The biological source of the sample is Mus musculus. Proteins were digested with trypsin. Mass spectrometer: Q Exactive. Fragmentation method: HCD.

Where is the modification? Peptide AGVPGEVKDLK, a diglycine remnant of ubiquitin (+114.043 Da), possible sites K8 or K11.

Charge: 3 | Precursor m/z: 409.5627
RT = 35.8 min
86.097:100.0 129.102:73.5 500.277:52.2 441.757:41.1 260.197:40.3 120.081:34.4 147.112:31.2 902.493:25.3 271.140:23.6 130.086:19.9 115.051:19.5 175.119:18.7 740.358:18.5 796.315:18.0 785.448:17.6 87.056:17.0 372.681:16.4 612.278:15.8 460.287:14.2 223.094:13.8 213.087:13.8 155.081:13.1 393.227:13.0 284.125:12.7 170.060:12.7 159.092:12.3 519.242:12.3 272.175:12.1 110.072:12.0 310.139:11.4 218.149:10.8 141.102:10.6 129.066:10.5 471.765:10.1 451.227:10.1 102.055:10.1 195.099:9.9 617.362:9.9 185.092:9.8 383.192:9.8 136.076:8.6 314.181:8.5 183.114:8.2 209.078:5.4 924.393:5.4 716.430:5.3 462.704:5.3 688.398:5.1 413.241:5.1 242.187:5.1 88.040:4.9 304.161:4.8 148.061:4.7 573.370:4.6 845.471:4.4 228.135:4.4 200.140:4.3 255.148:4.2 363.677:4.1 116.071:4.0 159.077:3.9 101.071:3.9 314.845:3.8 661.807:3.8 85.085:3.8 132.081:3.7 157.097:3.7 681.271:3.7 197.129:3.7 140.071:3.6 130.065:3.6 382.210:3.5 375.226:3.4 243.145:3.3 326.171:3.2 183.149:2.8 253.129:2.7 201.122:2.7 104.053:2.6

The modification is located at K8, i.e. AGVPGEVK(gg)DLK. Localization to K8 is in line with y1 at 147.112, y2 at 260.197 and y3 at 375.226; localization to K11 is not.

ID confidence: 99%
Labelled peaks:
  147.112 y1
  260.197 y2
  375.226 y3
  617.362 y4
  716.430 y5
  845.471 y6
  902.493 y7
  500.277 y8^2
  129.066 b2
  228.135 b3
  382.210 b5
  129.102 y1-H2O
  130.086 y1-NH3
  242.187 y2-H2O
  101.071 a2
  200.140 a3
  284.125 internal PGE
  383.192 internal VPGE
  740.358 internal PGEVK(gg)D
  86.097 imm L/I
  88.040 imm D
  102.055 imm E